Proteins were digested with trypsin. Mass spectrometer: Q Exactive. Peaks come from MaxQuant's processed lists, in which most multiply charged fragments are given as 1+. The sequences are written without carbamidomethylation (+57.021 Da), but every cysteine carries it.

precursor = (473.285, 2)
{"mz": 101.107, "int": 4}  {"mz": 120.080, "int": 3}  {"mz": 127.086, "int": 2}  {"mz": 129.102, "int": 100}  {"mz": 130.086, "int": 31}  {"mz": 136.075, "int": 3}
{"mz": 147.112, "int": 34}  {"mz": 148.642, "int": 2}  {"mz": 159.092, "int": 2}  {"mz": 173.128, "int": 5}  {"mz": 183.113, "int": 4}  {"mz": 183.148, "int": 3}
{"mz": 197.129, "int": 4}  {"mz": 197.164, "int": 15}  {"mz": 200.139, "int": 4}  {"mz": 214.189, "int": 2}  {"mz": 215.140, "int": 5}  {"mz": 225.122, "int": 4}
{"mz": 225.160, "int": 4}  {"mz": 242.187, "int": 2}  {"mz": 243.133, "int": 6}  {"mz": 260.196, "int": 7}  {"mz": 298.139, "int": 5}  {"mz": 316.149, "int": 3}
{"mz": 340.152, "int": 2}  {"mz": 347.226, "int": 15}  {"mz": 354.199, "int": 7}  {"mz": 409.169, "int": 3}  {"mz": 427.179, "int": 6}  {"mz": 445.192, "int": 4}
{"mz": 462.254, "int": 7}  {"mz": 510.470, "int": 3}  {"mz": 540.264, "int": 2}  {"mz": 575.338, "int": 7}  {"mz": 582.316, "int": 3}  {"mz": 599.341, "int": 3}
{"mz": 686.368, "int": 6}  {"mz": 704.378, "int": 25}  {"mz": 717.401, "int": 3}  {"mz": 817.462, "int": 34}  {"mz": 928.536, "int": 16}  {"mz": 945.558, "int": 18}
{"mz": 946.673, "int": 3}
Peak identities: 101.107 -> a1, 129.102 -> y1-H2O, 130.086 -> y1-NH3, 147.112 -> y1, 214.189 -> a2, 215.140 -> internal LE-CO, 225.122 -> internal LE-H2O, 225.160 -> b2-NH3, 242.187 -> b2, 243.133 -> internal LE, 260.196 -> y2, 298.139 -> internal IDS-H2O, 316.149 -> internal IDS, 347.226 -> y3, 354.199 -> b3-NH3, 445.192 -> internal EIDS, 462.254 -> y4, 575.338 -> y5, 582.316 -> b5-NH3, 599.341 -> b5, 686.368 -> b6, 704.378 -> y6, 817.462 -> y7, 945.558 -> parent
Best match: KLEIDSLK 99%
Modified residues: none
Explained intensity: 80%
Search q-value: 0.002
Precursor neutral mass: 944.555 Da